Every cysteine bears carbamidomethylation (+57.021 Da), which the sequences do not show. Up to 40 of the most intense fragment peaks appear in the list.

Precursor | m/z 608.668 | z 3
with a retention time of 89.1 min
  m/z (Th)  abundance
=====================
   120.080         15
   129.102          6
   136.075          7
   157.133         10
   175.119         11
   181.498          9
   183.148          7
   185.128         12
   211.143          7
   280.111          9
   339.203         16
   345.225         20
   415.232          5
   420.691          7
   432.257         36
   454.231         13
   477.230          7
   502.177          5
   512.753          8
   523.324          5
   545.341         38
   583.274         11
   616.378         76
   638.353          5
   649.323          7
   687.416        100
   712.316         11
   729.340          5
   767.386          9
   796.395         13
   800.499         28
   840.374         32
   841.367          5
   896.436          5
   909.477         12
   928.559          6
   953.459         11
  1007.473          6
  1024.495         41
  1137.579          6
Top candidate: LAPLQDEEQIAALSGIR
Assignment confidence: 0.99
Lower-ranked matches: none found
Elemental formula: C79H134N22O27 | Monoisotopic mass: 1822.9789 Da | Matched intensity: 75% | Bond coverage: 11 of 16 | From protein: 14-3-3 superfamily protein (TGME49_227952, A0A125YQT1) | Residues: 79-95 | Observed mass: 1822.982 Da | Order taken from the database: L1-A2, P3-Q5, G15-I16
Explained peaks: 157.133 = a2; 175.119 = y1; 183.148 = int. PL-CO; 185.128 = b2; 211.143 = int. PL; 339.203 = int. PLQ; 345.225 = y3; 415.232 = y4-NH3; 432.257 = y4; 454.231 = int. PLQD; 502.177 = int. QDEE; 523.324 = b5; 545.341 = y5; 583.274 = int. PLQDE; 616.378 = y6; 638.353 = b6; 687.416 = y7; 712.316 = int. PLQDEE; 800.499 = y8; 896.436 = b8; 928.559 = y9; 1007.473 = b9-NH3; 1024.495 = b9; 1137.579 = b10

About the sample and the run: The origin of the sample is Toxoplasma gondii ME49. Sample details: strain: ME49; extract: in-gel tryptic digest. The digest was prepared with trypsin. The peptides were measured on Orbitrap Eclipse.